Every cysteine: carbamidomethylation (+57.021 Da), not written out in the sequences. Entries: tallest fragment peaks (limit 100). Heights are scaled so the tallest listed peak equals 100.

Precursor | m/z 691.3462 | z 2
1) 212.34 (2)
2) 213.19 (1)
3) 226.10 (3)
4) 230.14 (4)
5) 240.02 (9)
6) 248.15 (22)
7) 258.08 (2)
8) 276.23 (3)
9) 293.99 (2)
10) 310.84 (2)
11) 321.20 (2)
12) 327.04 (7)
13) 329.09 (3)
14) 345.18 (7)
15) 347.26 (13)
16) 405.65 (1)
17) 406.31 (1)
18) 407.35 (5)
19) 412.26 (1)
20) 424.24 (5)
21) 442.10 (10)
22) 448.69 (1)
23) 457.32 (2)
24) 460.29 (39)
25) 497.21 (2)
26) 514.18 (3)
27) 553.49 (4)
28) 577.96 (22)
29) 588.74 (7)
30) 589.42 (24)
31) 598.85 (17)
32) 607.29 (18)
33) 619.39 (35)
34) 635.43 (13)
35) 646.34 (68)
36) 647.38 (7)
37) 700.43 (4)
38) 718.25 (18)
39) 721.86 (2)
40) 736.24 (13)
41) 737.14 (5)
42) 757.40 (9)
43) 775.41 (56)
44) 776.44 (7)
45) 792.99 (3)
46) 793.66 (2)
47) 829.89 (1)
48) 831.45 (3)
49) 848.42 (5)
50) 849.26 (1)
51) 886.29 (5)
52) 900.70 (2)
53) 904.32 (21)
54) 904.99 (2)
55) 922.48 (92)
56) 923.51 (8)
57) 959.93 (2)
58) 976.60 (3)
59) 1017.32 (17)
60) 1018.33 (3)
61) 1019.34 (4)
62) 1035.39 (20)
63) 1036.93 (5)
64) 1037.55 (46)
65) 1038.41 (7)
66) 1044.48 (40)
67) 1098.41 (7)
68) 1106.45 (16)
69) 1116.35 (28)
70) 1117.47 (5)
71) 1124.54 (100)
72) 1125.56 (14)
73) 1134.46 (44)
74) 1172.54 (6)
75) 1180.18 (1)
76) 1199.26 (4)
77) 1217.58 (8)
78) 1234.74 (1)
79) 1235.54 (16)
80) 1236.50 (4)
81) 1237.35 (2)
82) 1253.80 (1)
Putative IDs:
1. GSISDFEGELVTK (confident)
Mods: none; Precursor mass error: +0.4 ppm; Explained intensity: 73%; Backbone bonds with an ion: 11 of 12; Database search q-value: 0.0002; Protein match: Type II methyltransferase M2.BsuMI (ydiP, O34680); Protein's organism: Bacillus subtilis; Stretches of unproven order: G1-S2
Peak assignments: b3-H2O (240.02), y2 (248.15), b3 (258.08), b4 (345.18), y3 (347.26), b5-H2O (442.10), y4 (460.29), y5 (589.42), b6 (607.29), y11++ (619.39), y6 (646.34), y6 isotope (647.38), b7-H2O (718.25), b7 (736.24), b7 isotope (737.14), y7-H2O (757.40), y7 (775.41), y7 isotope (776.44), b9-H2O (904.32), y8 (922.48), y8 isotope (923.51), b10 (1035.39), y9 (1037.55), y9 isotope (1038.41), y10-H2O or a11 (1106.45), y10 (1124.54), y10 isotope (1125.56), b11 (1134.46), b12-H2O (1217.58), b12 (1235.54), b12 isotope (1236.50)

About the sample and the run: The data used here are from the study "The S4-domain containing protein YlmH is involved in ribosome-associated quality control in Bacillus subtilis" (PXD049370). Taxonomy: Bacillus subtilis subsp. subtilis str. 168. Sample conditions: strain: 168; material: cells; medium: LB; extract: anti-FLAG affinity pull-down, in-gel tryptic digest. Peptides were generated by digestion with trypsin. Source instrument: Q Exactive Plus. MS2 resolution: low (0.5 m/z tolerance).